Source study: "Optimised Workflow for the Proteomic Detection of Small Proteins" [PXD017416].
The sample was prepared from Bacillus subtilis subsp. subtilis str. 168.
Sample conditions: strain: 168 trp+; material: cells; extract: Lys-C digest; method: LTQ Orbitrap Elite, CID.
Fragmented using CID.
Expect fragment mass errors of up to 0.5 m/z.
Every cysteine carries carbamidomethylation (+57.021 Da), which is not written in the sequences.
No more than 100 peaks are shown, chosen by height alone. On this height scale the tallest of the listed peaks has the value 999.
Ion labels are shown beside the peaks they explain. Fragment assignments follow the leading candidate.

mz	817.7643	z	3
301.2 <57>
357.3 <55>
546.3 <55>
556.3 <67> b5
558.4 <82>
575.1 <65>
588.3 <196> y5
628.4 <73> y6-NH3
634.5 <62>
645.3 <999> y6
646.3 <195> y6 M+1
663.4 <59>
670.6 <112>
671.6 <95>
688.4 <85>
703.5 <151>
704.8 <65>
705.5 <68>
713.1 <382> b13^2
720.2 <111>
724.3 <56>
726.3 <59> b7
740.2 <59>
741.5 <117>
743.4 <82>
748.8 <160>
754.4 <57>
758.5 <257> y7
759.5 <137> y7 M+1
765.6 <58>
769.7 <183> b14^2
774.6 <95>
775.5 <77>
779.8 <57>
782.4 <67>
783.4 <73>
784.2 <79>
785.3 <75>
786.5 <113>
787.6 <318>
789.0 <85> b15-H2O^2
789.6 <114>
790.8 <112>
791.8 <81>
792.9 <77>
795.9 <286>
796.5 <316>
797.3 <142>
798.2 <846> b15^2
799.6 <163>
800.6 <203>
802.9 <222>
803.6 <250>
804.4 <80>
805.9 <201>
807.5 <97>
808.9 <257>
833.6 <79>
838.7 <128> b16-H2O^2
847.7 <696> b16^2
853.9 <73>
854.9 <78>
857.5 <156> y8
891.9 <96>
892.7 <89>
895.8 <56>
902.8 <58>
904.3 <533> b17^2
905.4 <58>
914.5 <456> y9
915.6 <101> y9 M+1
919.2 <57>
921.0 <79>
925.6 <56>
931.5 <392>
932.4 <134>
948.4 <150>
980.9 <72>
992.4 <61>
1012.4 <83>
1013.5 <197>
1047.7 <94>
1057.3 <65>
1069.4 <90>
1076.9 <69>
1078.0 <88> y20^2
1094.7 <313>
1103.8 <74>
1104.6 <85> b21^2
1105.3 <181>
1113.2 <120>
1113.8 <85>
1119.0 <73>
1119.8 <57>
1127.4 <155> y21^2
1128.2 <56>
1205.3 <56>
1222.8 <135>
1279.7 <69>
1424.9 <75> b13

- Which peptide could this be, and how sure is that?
  * VVVEEGINGREIEIGVLGNDDPK 0.99

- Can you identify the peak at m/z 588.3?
  What appears at m/z 588.3 is y5, namely the last 5 residues (NDDPK), charge 1+.

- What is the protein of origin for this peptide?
  D-alanine--D-alanine ligase (ddl, P96612), residues 209 to 231; it is shared, with other genes numbering 1.

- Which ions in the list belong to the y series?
  y5, y6, y7, y8, y9, y20 and y21.

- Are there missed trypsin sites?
  1 missed, following R10.